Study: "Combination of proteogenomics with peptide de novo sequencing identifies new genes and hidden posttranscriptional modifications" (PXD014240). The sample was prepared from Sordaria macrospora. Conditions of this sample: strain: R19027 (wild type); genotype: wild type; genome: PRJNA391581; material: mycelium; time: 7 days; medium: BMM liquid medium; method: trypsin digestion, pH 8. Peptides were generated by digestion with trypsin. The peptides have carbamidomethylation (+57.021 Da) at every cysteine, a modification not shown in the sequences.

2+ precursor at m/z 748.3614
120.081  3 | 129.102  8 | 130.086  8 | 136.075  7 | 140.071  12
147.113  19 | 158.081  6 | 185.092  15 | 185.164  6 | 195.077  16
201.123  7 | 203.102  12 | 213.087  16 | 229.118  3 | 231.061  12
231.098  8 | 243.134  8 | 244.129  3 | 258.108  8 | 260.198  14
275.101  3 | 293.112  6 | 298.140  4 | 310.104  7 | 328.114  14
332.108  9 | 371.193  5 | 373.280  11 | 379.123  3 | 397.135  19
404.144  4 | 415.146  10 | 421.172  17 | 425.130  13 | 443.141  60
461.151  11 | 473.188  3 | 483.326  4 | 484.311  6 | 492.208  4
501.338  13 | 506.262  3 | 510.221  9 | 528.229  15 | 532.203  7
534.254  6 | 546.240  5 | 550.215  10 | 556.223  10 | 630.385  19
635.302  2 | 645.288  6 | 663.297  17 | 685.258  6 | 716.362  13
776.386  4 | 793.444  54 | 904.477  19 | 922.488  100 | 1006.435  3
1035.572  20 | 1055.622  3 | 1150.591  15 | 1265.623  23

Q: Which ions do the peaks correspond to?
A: 922.488 is y7, 443.141 is b4-H2O, 793.444 is y6, 1265.623 is y10, 1035.572 is y8, 630.385 is y5, 147.113 is y1, 904.477 is y7-H2O, 421.172 is internal-YEQ, 213.087 is b2-H2O, 1150.591 is y9, 260.198 is y2, 328.114 is b3-H2O, 501.338 is y4, 203.102 is a2, 231.061 is internal-DD, 373.280 is y3, 461.151 is b4, 550.215 is internal-EYEQ, 556.223 is b5-H2O, 332.108 is internal-TDD, 231.098 is b2, 258.108 is internal-EQ, 129.102 is y1-H2O, 130.086 is y1-NH3, 243.134 is internal-IE, 136.075 is Imm-Y, 201.123 is internal-DI-CO, 293.112 is internal-EY, 484.311 is y4-NH3, 534.254 is internal-YEQI, 371.193 is internal-EQI, 483.326 is y4-H2O, 275.101 is internal-EY-H2O, 473.188 is internal-DDIE, 229.118 is internal-DI

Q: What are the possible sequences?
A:
#1 ETDDIEYEQIIK, probability 0.99